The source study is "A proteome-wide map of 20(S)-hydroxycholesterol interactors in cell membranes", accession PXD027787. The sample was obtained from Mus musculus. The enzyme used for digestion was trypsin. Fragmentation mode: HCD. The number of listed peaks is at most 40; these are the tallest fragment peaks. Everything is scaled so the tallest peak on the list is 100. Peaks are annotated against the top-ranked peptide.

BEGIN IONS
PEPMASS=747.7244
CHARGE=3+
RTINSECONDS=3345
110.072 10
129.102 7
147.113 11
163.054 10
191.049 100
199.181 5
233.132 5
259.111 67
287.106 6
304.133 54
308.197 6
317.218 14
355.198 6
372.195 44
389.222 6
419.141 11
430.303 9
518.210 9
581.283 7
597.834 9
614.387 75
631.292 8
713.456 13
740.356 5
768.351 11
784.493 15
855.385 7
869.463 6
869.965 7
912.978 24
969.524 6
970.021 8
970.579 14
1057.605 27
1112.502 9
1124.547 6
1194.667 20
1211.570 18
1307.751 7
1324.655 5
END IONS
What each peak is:
147.11: y1
317.22: y3
430.30: y4
614.39: y6
713.46: y7
784.49: y8
970.58: y9
1057.61: y10
1194.67: y11
597.83: y11^2
1307.75: y12
869.46: y16^2
912.98: y17^2
969.52: y18^2
191.05: b1
304.13: b2
129.10: y1-H2O
163.05: a1
389.22: a3
355.20: int AVPS
419.14: int SSED
110.07: H immonium
869.97: y16^2 13C
970.02: y18^2 13C
Leading candidate: [+43.0058]-M[+15.9949]LISSEDVLHSWAVPSLGLK (confidence 0.90)
Mods: carbamylation on the N-terminus and oxidation on M1; Elemental formula: C100H161N25O31S; Monoisotopic mass: 2240.1511 Da; Matched intensity: 68%; Bonds covered: 14 of 19